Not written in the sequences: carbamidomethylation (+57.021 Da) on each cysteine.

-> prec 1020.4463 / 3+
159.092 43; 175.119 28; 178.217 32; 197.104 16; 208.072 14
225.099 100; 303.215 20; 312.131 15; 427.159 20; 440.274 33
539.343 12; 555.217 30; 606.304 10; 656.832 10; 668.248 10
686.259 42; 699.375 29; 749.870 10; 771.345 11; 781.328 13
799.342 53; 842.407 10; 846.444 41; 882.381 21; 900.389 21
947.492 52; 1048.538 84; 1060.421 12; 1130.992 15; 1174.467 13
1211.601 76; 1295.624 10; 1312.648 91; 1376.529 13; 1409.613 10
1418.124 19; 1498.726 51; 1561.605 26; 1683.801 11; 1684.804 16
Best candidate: SHSDQMLTCNSDGQWTYTTFCVHKR
Certainty: 99%
Not ruled out: none found
Monoisotopic mass: 3058.3120 Da | Error: +1.7 ppm | Matched intensity: 96% | Cleavages seen: 21 of 24 | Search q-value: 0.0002 | Stretches of unproven order: S1-H2, S11-D12, G13-Q14
Assignments: 225.099 b2 | 1312.648 y10 | 1048.538 y8 | 1211.601 y9 | 799.342 b7 | 947.492 y7 | 1498.726 y11 | 159.092 imm W | 686.259 b6 | 846.444 y6 | 440.274 y3 | 555.217 b5 | 699.375 y5 | 175.119 y1 | 1561.605 b14 | 900.389 b8 | 882.381 b8-H2O | 303.215 y2 | 427.159 b4 | 1418.124 y23 2+ | 1684.804 y13 isotope | 197.104 a2 | 312.131 b3 | 1130.992 y18 2+ | 1174.467 b10 | 781.328 b7-H2O | 1376.529 b12 | 1060.421 b9 | 539.343 y4 | 1683.801 y13 | 771.345 a7 | 606.304 y9 2+ | 842.407 y13 2+ | 749.870 y11 2+ | 656.832 y10 2+ | 1409.613 y23-NH3 2+ | 668.248 b6-H2O | 1295.624 y10-NH3

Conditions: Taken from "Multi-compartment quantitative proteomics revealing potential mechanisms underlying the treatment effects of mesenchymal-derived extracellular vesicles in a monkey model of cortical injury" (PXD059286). The biological material was derived from Macaca mulatta. Sample conditions: material: depleted plasma; health: cortical injury of primary motor cortex; time: 14 days after injury (before second infusion). Proteins were cut into peptides with trypsin. Fragmentation: HCD; instrument: Orbitrap Fusion Lumos.